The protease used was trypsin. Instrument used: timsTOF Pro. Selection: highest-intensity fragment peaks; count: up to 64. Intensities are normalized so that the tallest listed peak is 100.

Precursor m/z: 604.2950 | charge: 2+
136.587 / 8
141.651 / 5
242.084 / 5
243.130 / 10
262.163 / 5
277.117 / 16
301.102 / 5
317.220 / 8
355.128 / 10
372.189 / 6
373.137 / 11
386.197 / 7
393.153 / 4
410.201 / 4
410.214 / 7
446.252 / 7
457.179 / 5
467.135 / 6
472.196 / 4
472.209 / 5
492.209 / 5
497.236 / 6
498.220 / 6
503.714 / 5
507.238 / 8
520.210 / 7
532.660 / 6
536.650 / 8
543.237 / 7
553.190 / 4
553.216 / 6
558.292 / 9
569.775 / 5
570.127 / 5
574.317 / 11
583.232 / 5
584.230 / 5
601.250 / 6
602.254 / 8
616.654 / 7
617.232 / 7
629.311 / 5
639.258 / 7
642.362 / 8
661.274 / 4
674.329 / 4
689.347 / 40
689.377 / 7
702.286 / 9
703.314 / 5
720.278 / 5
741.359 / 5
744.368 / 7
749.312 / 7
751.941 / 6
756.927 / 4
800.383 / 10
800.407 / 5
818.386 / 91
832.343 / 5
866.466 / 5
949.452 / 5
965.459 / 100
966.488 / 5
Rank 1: EIFEDQEVAK
Probability: 0.99
Modified residues: none
Chemical formula: C53H82N12O20
Monoisotopic mass: 1206.5768 Da
Intensity explained: 48%
Bond coverage: 6 of 9
Precursor neutral mass: 1206.575 Da
Peaks accounted for:
- b2, 243.130
- int(FE), 277.117
- y3, 317.220
- b3-H2O, 372.189
- y4, 446.252
- y5, 574.317
- y6, 689.347
- y7-H2O, 800.383
- y7, 818.386
- y8, 965.459